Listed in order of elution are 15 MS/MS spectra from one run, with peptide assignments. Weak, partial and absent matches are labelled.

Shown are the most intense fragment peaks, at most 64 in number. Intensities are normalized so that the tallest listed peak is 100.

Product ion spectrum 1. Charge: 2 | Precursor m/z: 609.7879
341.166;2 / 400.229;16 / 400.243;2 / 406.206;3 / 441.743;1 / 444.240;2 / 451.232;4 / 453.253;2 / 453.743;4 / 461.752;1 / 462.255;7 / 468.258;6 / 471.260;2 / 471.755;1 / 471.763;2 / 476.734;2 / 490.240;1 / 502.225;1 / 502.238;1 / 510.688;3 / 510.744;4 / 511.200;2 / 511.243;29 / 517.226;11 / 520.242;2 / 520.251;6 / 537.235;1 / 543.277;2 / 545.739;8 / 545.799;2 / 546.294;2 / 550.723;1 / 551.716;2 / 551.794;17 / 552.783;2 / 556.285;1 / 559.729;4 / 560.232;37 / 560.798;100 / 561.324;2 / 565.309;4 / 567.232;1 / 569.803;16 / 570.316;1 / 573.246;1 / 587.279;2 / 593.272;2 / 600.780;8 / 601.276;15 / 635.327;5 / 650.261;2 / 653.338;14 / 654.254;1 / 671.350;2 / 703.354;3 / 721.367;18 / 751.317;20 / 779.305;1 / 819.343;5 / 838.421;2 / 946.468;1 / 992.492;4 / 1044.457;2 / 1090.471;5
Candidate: KGPGQPSS(ph)PQR
ID confidence: 0.98
Molecular formula: C47H80N17O19P; Bonds covered: 7 of 10; Neutral mass: 1217.561 Da
What each peak is: 400.23 -> y3; 451.23 -> b5-NH3; 468.26 -> b5; 517.23 -> y9²⁺; 545.74 -> y10²⁺; 556.29 -> y5-H3PO4; 560.80 -> precursor-H3PO4²⁺; 565.31 -> b6; 567.23 -> y4; 600.78 -> precursor-H2O²⁺; 601.28 -> precursor-NH3²⁺; 635.33 -> b7-NH3; 653.34 -> y6-H3PO4; 654.25 -> y5; 721.37 -> b8-H3PO4; 751.32 -> y6; 819.34 -> b8; 838.42 -> y8-H3PO4; 946.47 -> b10-H3PO4; 992.49 -> y10-H3PO4; 1044.46 -> b10; 1090.47 -> y10

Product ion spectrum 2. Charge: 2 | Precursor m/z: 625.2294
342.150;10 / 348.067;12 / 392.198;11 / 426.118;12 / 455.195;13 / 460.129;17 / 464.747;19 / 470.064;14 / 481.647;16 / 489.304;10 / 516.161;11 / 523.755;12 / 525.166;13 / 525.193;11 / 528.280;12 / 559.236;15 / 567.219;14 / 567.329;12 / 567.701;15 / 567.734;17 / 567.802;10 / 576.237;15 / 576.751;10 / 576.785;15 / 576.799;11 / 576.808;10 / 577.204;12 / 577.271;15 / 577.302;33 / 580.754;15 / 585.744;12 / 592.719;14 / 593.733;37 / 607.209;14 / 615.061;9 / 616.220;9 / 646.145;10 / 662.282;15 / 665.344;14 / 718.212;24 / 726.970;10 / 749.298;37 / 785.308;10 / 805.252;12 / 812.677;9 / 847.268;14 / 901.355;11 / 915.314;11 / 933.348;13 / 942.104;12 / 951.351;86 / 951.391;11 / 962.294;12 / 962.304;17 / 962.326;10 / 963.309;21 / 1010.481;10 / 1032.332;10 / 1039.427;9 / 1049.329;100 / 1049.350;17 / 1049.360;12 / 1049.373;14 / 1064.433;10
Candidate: SLSDSESDDS(ph)K
ID confidence: 0.50
Other candidates: SLSDSES(ph)DDSK, probability 0.25; SLSDS(ph)ESDDSK, probability 0.15
Neutral mass: 1248.444 Da
What each peak is, assuming the first: 481.65 -> y8²⁺; 516.16 -> y9-H2O²⁺; 525.17 -> y9²⁺; 576.24 -> precursor-H3PO4²⁺; 616.22 -> precursor-H2O²⁺; 749.30 -> y7-H3PO4; 847.27 -> y7; 951.35 -> y9-H3PO4; 962.29 -> y8; 1049.33 -> y9; 1064.43 -> y10-H3PO4

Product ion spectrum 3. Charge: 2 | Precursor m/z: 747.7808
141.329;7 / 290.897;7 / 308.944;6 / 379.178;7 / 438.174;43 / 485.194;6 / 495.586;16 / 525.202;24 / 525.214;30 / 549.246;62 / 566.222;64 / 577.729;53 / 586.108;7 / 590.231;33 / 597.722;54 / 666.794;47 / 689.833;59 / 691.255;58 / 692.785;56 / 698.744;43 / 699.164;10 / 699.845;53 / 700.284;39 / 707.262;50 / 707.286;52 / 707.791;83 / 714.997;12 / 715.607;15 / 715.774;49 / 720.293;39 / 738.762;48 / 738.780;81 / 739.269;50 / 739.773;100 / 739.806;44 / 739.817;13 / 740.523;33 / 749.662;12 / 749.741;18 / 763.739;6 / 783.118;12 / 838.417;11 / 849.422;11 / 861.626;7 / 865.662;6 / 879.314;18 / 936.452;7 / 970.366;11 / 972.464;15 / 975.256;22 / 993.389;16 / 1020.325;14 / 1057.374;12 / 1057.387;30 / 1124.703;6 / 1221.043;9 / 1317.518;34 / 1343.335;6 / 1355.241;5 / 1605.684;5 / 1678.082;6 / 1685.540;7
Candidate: NADHSM(ox)NYQY(ph)R
ID confidence: 0.50
Other candidates: NADHSM(ox)NY(ph)QYR, probability 0.40
Neutral mass: 1493.547 Da
What each peak is, assuming the first: 438.17 -> b4; 525.20 -> b5; 597.72 -> y8²⁺; 738.78 -> precursor-H2O²⁺; 739.27 -> precursor-NH3²⁺; 970.37 -> y6; 993.39 -> y7-CH4SO; 1057.39 -> y7

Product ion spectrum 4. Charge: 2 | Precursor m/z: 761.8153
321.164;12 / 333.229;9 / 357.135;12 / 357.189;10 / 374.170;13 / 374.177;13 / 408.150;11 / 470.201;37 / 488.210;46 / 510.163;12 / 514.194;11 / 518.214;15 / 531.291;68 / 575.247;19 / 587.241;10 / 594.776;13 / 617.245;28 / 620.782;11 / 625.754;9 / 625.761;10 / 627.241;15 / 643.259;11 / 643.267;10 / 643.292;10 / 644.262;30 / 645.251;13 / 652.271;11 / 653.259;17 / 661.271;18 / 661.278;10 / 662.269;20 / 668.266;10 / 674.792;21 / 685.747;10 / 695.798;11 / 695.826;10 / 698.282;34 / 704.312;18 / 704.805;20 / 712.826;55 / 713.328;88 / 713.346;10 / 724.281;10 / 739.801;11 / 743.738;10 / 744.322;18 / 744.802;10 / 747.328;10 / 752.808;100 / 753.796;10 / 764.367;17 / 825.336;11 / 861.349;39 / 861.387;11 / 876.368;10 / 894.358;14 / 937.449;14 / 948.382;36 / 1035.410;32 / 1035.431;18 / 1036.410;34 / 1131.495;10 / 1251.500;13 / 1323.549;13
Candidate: SNATNSSYS(ph)PTTGR
ID confidence: 0.98
Molecular formula: C57H92N19O28P; Bonds covered: 8 of 13; Neutral mass: 1521.616 Da
What each peak is: 357.14 -> b4-NH3; 374.17 -> b4; 470.20 -> b5-H2O; 488.21 -> b5; 518.21 -> y9²⁺; 531.29 -> y5; 575.25 -> b6; 617.25 -> y11-NH3²⁺; 625.75 -> y11²⁺; 644.26 -> b7-H2O; 645.25 -> b7-NH3; 652.27 -> y12-H2O²⁺; 661.28 -> y12²⁺; 662.27 -> b7; 698.28 -> y6; 712.83 -> precursor-H3PO4²⁺; 713.33 -> precursor-H3PO4²⁺ iso1; 752.81 -> precursor-H2O²⁺; 825.34 -> b8; 861.35 -> y7; 894.36 -> b9-H3PO4; 937.45 -> y9-H3PO4; 948.38 -> y8; 1035.41 -> y9; 1036.41 -> y9 iso1

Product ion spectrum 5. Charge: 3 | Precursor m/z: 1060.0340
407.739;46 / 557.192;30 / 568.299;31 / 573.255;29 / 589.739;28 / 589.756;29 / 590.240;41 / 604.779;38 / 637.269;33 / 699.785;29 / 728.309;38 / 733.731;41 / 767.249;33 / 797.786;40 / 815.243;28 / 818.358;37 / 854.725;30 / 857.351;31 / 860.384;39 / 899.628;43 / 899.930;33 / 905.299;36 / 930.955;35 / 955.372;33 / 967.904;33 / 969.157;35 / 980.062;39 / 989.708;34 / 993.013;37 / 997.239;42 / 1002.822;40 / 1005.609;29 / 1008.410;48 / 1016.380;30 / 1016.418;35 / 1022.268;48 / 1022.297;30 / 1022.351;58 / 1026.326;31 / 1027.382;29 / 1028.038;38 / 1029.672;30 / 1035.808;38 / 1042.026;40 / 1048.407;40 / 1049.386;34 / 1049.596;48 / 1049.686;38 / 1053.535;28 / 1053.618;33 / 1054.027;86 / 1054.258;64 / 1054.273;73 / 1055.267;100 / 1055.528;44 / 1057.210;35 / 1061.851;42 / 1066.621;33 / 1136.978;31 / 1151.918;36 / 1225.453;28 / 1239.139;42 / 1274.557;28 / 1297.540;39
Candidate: DSGNNS(ph)GDQAT(ph)EEEEGGYSC(cam)GTAESHDSK
ID confidence: 0.20
Other candidates: DS(ph)GNNSGDQAT(ph)EEEEGGYSC(cam)GTAESHDSK, probability 0.10; DS(ph)GNNS(ph)GDQATEEEEGGYSC(cam)GTAESHDSK, probability 0.05
Neutral mass: 3177.080 Da
What each peak is, assuming the first: 557.19 -> b6-H3PO4; 573.26 -> y5; 589.74 -> y11²⁺; 699.79 -> y13²⁺; 857.35 -> y16²⁺; 1026.33 -> b10; 1027.38 -> precursor-H3PO4³⁺; 1054.03 -> precursor-H2O³⁺; 1225.45 -> y22-NH3²⁺

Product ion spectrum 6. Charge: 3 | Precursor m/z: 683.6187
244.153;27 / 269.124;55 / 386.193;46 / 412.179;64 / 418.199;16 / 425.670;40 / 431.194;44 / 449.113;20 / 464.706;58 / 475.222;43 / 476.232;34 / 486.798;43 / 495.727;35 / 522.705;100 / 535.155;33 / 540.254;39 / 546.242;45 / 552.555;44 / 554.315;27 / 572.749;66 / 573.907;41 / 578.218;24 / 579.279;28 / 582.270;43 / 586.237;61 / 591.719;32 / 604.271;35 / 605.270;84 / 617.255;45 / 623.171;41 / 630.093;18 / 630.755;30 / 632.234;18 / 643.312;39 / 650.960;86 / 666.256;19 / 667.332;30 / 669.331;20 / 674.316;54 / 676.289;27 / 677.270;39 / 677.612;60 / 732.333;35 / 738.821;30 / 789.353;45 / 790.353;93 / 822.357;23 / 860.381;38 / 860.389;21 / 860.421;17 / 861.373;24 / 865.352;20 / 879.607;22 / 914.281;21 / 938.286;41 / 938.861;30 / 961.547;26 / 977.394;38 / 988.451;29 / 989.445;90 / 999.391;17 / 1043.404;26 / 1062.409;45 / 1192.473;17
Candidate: GHNSSNS(ph)PSLQAGGAEGAGDR
ID confidence: 0.45
Other candidates: GHNSS(ph)NSPSLQAGGAEGAGDR, probability 0.25; GHNS(ph)SNSPSLQAGGAEGAGDR, probability 0.25
Neutral mass: 2047.834 Da
What each peak is, assuming the first: 475.22 -> y5; 546.24 -> b11-H3PO4²⁺; 586.24 -> b11-H2O²⁺; 604.27 -> y6; 630.76 -> b12²⁺; 643.31 -> y14²⁺; 650.96 -> precursor-H3PO4³⁺; 666.26 -> b7-H3PO4; 674.32 -> b15-H3PO4²⁺; 677.61 -> precursor-H2O³⁺; 732.33 -> y8; 738.82 -> b16-H3PO4²⁺; 789.35 -> y9; 860.39 -> y10; 988.45 -> y11; 1043.40 -> b10-H2O

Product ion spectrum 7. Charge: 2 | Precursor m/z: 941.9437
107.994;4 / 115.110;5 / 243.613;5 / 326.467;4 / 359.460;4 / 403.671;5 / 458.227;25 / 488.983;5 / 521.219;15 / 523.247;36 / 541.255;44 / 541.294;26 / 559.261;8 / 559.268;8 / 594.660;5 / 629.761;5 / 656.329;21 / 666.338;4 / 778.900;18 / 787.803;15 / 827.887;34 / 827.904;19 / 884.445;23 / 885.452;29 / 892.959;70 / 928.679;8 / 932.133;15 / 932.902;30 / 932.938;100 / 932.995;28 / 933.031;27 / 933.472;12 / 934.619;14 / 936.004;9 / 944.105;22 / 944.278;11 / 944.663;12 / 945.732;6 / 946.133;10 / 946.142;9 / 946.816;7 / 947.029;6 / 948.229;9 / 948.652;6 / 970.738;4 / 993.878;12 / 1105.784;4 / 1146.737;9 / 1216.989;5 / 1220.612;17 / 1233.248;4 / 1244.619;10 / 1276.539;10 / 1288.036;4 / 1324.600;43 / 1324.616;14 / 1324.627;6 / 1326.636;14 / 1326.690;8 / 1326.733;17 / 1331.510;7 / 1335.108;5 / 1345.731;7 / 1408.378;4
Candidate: EVQTTPSTASNKVS(ph)PEK
ID confidence: 0.90
Molecular formula: C75H128N21O33P; Bonds covered: 5 of 16; Neutral mass: 1881.873 Da
What each peak is: 458.23 -> b4; 541.26 -> b5-H2O; 541.29 -> y5-H3PO4; 559.27 -> b5; 656.33 -> b6; 778.90 -> y15-H3PO4²⁺; 827.89 -> y15²⁺; 892.96 -> precursor-H3PO4²⁺; 932.94 -> precursor-H2O²⁺; 1244.62 -> b12; 1324.62 -> y12; 1326.64 -> b13-NH3

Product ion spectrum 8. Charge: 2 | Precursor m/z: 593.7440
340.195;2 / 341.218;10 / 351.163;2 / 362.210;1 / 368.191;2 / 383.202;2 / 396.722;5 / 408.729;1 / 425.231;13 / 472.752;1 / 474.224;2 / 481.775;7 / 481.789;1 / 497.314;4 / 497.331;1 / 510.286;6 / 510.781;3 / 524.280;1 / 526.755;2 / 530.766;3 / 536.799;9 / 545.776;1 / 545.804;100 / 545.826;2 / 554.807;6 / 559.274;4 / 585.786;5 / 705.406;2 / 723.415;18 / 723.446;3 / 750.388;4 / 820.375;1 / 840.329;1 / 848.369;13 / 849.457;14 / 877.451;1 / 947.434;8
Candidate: GSTTTY(ph)SSFR
ID confidence: 0.15
Other candidates: GSTTTYS(ph)SFR, probability 0.15; GSTTT(ph)YSSFR, probability 0.15; GSTTTYSS(ph)FR, probability 0.10
Neutral mass: 1185.473 Da
What each peak is, assuming the first: 840.33 -> y6

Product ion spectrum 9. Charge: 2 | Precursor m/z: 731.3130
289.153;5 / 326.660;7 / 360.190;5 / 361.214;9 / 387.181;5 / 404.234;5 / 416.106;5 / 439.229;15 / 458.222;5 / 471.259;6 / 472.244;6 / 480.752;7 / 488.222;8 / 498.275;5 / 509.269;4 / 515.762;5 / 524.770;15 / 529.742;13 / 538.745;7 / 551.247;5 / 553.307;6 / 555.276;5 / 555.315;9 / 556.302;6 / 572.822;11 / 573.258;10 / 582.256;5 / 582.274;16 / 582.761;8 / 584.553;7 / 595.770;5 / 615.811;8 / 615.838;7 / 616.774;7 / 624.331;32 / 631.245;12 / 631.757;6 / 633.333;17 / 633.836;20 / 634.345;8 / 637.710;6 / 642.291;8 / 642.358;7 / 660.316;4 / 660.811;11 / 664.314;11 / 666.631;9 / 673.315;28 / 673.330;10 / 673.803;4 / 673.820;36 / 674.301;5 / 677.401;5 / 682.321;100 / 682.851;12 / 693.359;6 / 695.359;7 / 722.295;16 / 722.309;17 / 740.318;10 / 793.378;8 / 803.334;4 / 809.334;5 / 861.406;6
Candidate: LSSTS(ph)LAS(ph)GHSVR
ID confidence: 0.90
Molecular formula: C53H94N18O26P2; Bonds covered: 4 of 12; Neutral mass: 1460.611 Da
What each peak is: 361.21 -> y3; 458.22 -> b5-H3PO4; 488.22 -> y9-H3PO4²⁺; 498.28 -> y4; 538.75 -> y10-H3PO4²⁺; 582.26 -> y11-H3PO4²⁺; 631.25 -> y11²⁺; 682.32 -> precursor-H3PO4²⁺; 695.36 -> y7-H3PO4; 722.30 -> y6; 722.31 -> precursor-H2O²⁺; 740.32 -> b7; 809.33 -> b8-H3PO4

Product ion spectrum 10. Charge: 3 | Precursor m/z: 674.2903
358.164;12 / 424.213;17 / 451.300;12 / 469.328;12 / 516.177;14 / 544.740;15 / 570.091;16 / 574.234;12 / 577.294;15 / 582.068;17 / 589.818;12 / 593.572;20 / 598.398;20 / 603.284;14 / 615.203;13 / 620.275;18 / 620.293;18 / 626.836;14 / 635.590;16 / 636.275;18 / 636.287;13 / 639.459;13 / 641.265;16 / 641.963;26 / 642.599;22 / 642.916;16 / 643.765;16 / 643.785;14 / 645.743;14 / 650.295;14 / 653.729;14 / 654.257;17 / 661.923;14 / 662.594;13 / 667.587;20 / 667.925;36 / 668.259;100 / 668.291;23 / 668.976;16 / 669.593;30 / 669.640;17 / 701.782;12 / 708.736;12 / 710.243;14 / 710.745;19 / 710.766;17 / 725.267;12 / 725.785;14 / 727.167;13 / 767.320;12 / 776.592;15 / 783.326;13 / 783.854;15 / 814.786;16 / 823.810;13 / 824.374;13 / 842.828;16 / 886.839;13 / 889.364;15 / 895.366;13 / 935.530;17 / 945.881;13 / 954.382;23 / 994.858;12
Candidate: ISY(ph)QRDSDENLTDAEGK
ID confidence: 0.35
Other candidates: ISYQRDS(ph)DENLTDAEGK, probability 0.15; IS(ph)YQRDSDENLTDAEGK, probability 0.10
Neutral mass: 2019.849 Da
What each peak is, assuming the first: 424.21 -> y8²⁺; 620.29 -> y6; 668.29 -> precursor-H2O³⁺; 945.88 -> y16-NH3²⁺; 954.38 -> y16²⁺

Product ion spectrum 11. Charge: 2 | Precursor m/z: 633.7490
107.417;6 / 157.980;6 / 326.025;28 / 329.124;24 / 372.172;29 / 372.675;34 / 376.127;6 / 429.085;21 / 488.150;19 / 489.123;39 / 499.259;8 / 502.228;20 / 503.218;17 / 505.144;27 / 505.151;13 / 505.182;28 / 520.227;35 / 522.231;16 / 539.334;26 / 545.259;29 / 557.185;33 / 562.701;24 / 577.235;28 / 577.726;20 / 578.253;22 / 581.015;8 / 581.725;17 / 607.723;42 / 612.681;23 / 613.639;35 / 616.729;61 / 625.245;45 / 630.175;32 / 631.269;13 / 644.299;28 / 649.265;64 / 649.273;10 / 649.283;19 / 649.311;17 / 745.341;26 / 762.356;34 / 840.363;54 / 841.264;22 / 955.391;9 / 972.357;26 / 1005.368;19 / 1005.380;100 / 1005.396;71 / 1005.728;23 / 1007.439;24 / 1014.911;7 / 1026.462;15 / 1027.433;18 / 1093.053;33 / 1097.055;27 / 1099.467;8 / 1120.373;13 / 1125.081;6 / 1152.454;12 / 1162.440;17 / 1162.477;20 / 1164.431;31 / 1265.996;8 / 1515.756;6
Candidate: NFY(ph)LEEEDK
ID confidence: 0.99
Molecular formula: C53H76N11O23P; Bonds covered: 7 of 8; Neutral mass: 1265.483 Da
What each peak is: 372.68 -> y6-H2O²⁺; 505.15 -> b3; 520.23 -> y4; 625.25 -> precursor-NH3²⁺; 631.27 -> y5-H2O; 649.27 -> y5; 762.36 -> y6; 1005.37 -> b7; 1005.38 -> y7; 1120.37 -> b8; 1152.45 -> y8

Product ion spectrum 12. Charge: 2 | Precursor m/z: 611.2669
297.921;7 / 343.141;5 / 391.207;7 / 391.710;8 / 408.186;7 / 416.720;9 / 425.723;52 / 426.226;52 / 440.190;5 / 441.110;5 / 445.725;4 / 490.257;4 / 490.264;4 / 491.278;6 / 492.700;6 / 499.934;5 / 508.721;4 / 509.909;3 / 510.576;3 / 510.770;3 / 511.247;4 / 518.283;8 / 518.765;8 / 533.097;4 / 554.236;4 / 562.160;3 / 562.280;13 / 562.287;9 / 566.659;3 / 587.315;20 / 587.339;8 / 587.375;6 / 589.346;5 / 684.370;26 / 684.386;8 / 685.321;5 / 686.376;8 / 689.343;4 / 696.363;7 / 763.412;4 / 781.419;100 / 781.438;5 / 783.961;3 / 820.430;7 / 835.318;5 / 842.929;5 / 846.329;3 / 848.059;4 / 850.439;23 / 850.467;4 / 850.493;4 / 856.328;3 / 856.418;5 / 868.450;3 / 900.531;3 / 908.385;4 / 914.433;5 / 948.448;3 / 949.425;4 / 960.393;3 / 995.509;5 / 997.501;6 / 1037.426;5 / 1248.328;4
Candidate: SWS(ph)PPPEVSR
ID confidence: 0.98
Molecular formula: C51H77N14O19P; Bonds covered: 5 of 9; Neutral mass: 1220.519 Da
What each peak is: 343.14 -> b3-H3PO4; 391.21 -> y7²⁺; 425.72 -> y8-H3PO4²⁺; 426.23 -> y8-H3PO4²⁺ iso1; 440.19 -> b4-H3PO4; 441.11 -> b3; 490.26 -> y4; 518.77 -> y9-H3PO4²⁺; 562.28 -> precursor-H3PO4²⁺; 587.32 -> y5; 684.37 -> y6; 763.41 -> y7-H2O; 781.42 -> y7; 850.44 -> y8-H3PO4; 949.43 -> b9-H3PO4; 960.39 -> b8

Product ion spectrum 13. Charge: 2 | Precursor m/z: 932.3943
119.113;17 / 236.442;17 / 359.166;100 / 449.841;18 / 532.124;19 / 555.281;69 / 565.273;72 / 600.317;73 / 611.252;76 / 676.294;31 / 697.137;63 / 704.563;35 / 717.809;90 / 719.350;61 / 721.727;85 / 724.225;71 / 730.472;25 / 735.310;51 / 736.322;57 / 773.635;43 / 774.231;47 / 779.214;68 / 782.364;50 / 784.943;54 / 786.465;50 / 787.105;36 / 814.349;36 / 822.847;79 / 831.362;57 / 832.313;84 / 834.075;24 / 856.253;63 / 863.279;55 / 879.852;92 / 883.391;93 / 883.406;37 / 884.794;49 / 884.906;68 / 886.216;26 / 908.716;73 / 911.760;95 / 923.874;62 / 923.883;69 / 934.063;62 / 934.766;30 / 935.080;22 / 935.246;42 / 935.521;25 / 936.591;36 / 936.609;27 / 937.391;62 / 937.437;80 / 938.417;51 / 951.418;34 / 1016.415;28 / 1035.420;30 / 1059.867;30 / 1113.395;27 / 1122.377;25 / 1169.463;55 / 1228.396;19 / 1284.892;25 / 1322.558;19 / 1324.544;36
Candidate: SDRPVY(ph)EGPSMFGGER
ID confidence: 0.80
Other candidates: SDRPVYEGPS(ph)MFGGER, probability 0.10
Neutral mass: 1862.774 Da
What each peak is, assuming the first: 359.17 -> b3; 555.28 -> b5; 565.27 -> y5; 822.85 -> y14-NH3²⁺; 831.36 -> y14²⁺; 879.85 -> y15-H2O²⁺; 883.41 -> precursor-H3PO4²⁺; 923.87 -> precursor-NH3²⁺; 937.44 -> y9

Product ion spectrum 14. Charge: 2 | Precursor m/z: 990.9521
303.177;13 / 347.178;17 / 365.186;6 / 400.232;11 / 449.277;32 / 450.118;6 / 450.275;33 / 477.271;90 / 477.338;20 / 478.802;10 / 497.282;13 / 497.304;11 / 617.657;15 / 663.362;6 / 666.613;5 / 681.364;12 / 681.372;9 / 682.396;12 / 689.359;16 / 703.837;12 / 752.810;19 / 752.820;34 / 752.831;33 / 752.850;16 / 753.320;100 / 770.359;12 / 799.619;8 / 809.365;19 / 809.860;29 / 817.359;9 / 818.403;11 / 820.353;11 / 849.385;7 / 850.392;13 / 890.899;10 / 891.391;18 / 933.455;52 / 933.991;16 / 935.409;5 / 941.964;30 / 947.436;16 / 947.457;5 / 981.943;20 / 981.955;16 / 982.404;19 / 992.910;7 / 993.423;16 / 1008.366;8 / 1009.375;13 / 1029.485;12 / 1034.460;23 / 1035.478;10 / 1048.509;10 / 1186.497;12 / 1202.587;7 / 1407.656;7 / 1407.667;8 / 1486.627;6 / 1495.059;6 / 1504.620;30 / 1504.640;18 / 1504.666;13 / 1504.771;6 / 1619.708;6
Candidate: ISYIPDEEVSS(ph)PSPPQR
ID confidence: 0.75
Other candidates: ISYIPDEEVS(ph)SPSPPQR, probability 0.15; ISYIPDEEVSSPS(ph)PPQR, probability 0.10
Neutral mass: 1979.890 Da
What each peak is, assuming the first: 303.18 -> y2; 400.23 -> y3; 449.28 -> a4; 477.27 -> b4; 497.28 -> y4; 663.36 -> y6-H2O; 681.36 -> y6; 689.36 -> b6; 703.84 -> y13-H3PO4²⁺; 752.82 -> y13²⁺; 809.37 -> y14²⁺; 809.86 -> y14²⁺ iso1; 818.40 -> b7; 890.90 -> y15²⁺; 935.41 -> y8; 941.96 -> precursor-H3PO4²⁺; 947.44 -> b8; 981.94 -> precursor-H2O²⁺; 1034.46 -> y9; 1486.63 -> y13-H2O; 1504.64 -> y13

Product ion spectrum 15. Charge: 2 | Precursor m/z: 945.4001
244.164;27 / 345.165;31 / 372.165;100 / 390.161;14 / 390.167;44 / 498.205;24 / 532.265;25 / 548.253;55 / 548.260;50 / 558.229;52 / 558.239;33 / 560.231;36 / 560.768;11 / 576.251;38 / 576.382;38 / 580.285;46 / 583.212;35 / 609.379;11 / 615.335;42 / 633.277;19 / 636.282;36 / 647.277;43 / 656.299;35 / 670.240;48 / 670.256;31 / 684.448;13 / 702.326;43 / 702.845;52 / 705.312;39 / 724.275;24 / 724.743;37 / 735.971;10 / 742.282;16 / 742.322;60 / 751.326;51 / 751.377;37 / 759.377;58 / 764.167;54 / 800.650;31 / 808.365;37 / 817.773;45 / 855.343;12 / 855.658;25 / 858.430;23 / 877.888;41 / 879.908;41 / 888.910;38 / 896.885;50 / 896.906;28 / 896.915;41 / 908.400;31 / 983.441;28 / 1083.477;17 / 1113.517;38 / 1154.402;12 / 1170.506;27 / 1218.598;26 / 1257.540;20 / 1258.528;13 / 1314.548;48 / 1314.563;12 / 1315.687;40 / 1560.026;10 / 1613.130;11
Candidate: EM(ox)LWGSSTQLASDGS(ph)PK
ID confidence: 0.95
Molecular formula: C76H121N20O32PS; Bonds covered: 8 of 16; Neutral mass: 1888.786 Da
What each peak is: 244.16 -> y2; 372.17 -> b3-H2O; 390.17 -> b3; 548.25 -> a4; 558.24 -> b4-H2O; 576.25 -> b4; 580.29 -> y12-H3PO4²⁺; 583.21 -> y5; 633.28 -> b5; 670.24 -> y6; 742.32 -> y14-NH3²⁺; 1083.48 -> y10; 1170.51 -> y11; 1257.54 -> y12; 1314.56 -> y13

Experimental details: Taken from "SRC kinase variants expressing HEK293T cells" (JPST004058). Sample: Homo sapiens. Sample details: strain: HEK293T; material: cell lysate; extract: TiO2 phosphopeptide enrichment. Protease for the digest: trypsin.